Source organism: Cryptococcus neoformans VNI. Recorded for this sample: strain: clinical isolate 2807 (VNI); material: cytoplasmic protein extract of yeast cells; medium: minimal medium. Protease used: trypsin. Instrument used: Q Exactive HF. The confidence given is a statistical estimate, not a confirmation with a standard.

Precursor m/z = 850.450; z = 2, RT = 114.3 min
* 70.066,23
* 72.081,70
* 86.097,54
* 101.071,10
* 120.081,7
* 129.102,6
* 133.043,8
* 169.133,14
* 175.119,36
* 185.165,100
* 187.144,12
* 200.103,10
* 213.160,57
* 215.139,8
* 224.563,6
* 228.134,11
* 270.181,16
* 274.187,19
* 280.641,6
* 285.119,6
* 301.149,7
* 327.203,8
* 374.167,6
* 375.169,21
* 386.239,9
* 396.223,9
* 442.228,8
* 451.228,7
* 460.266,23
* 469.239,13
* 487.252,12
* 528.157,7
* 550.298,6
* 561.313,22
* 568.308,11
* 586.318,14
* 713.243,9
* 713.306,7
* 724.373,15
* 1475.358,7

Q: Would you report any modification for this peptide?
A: No, there is none to report.

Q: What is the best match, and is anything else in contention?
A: VLGGSTALNYYTWVR [very likely]

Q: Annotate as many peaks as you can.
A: 72.081 imm. V; 86.097 imm. L/I; 175.119 y1; 185.165 a2; 213.160 b2; 228.134 internal-LN; 270.181 b3; 274.187 y2; 327.203 b4; 396.223 b5-H2O; 460.266 y3; 561.313 y4; 568.308 b7-H2O; 586.318 b7; 724.373 y5